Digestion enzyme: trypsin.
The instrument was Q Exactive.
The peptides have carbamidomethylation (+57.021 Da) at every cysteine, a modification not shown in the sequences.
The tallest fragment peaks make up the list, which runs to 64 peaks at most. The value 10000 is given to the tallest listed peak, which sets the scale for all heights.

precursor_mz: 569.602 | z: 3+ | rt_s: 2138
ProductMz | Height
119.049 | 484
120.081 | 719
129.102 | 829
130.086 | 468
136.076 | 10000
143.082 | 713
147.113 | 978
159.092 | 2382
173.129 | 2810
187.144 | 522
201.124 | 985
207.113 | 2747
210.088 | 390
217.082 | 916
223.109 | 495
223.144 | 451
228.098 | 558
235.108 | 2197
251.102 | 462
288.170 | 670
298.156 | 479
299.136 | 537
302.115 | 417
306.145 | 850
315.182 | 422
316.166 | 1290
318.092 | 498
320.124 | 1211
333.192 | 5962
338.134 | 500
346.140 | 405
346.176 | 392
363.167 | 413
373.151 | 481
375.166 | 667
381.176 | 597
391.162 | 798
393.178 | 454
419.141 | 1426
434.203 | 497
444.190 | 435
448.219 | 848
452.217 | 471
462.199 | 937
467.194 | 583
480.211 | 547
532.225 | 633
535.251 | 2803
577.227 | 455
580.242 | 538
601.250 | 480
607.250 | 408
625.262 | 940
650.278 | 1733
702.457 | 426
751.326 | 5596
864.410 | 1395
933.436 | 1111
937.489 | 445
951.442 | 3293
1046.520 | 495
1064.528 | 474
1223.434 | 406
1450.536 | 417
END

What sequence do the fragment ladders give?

The precursor has m/z 569.602 and charge 3+, which gives a neutral mass of 1705.784 Da.

y fragments, read from the C-terminus, starting with one water and one proton (19.018):
y1 147.113: +128.095 = K
y2 333.192: +186.079 = W
y3 448.219: +115.027 = D
y4 535.251: +87.032 = S
y5 650.278: +115.027 = D
y6 751.326: +101.048 = T
y7 864.410: +113.084 = L/I
y8 951.442: +87.032 = S
y9 1064.528: +113.086 = L/I
Gap between the last y ion and the whole peptide (MH+): 642.26 = a gap, left open

b series, read from the N-terminus, beginning at a proton (1.007):
b2 235.108: +234.101 = a gap that fits A + Y, or F + S, or H + P (order open)
b3 306.145: +71.037 = A
b4 393.178: +87.033 = S
b5 480.211: +87.033 = S

Given the precursor mass, the b ion at 480.211 and the y ion at 1064.528 break bonds that are 163.06 apart: Y

Together the steps give (234.101 Da)ASSYLSLTDSDWK, with each open stretch written as its mass. L is written for L/I.

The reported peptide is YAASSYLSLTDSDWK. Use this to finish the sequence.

- YA: calculated 234.100, observed 234.101
The whole peptide comes to 1705.784 Da, against 1705.784 measured.

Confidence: 0.99
Assignments: y1 147.113 | y2 333.192 | y3 448.219 | y4 535.251 | y5 650.278 | y6 751.326 | y7 864.410 | y8 951.442 | y9 1064.528 | b2 235.108 | b3 306.145 | b4 393.178 | b5 480.211 | y1-H2O 129.102 | y1-NH3 130.086 | y2-H2O 315.182 | y2-NH3 316.166 | y8-H2O 933.436 | y9-H2O 1046.520 | b4-H2O 375.166 | b5-H2O 462.199 | b6-H2O 625.262 | a2 207.113 | a5 452.217 | int. AA 143.082 | int. LS-CO 173.129 | int. LS 201.124 | int. TD 217.082 | int. SY-CO 223.109 | int. SY 251.102 | int. DW 302.115 | int. DSD 318.092 | int. SSY-H2O 320.124 | int. SSY 338.134 | int. TDSD 419.141 | imm(Y) 136.076 | imm(W) 159.092